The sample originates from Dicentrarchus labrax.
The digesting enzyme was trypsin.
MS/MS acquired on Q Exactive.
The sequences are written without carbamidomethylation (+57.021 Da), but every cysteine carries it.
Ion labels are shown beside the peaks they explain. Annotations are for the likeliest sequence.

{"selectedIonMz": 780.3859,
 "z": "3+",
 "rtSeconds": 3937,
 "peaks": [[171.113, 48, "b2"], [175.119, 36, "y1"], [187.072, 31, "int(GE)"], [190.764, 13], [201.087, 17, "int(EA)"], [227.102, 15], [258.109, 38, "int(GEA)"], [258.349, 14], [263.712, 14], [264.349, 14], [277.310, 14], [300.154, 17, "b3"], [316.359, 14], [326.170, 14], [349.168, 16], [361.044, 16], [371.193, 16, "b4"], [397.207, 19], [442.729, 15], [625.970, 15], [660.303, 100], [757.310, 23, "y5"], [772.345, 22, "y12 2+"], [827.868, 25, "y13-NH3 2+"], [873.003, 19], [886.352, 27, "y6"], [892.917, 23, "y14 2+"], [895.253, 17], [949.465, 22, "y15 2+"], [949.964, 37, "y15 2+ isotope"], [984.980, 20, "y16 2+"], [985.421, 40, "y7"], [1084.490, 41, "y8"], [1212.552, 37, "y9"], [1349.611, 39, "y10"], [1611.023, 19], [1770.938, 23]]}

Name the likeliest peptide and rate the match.
LGEAALLQGHHQVVEMCYQR (99%)

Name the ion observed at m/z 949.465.
m/z 949.465 corresponds to y15 2+, i.e. the last 15 residues (LLQGHHQVVEMCYQR), charge 2+.

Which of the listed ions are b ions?
b2, b3 and b4.

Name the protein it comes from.
Coatomer subunit alpha (copa, A0A8C4DT67), residues 677 to 696.

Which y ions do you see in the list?
y1, y5, y6, y7, y8, y9, y10, y12, y14, y15 and y16.